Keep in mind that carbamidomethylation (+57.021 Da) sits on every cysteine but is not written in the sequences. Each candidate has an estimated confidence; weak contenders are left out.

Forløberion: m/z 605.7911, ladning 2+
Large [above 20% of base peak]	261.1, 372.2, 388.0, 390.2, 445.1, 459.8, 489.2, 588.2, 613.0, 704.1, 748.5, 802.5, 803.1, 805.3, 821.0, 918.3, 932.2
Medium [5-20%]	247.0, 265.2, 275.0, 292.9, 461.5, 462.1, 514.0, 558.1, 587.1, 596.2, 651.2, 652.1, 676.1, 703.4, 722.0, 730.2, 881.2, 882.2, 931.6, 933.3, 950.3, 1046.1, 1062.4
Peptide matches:
- EYLGCVVENK	very strong, 99%
Chemical formula: C52H83N13O18S
Precursor error: -1.9 ppm
Share of listed intensity explained: 74%
Bond coverage: 7 of 9
Residues whose order the peaks leave open: E1-Y2, N9-K10
Fragment assignments:
261.1 → y2+
265.2 → a2+
275.0 → b2-H2O+
292.9 → b2+
388.0 → b3-H2O+
390.2 → y3+
445.1 → b4-H2O+
459.8 → y8++
489.2 → y4+
588.2 → y5+
704.1 → b6-H2O+
722.0 → b6+
730.2 → y6-H2O+
748.5 → y6+
803.1 → b7-H2O+
805.3 → y7+
918.3 → y8+
932.2 → b8-H2O+
933.3 → b8-H2O+ 13C
950.3 → b8+

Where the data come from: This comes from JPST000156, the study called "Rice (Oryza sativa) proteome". The origin of the sample is Oryza sativa. Conditions of this sample: material: undifferentiated cultured cells; extract: tryptic digest; fraction: IEF fraction 1. The digest was prepared with trypsin. Instrument of acquisition: LTQ Orbitrap. Fragment tolerance: 0.5 m/z.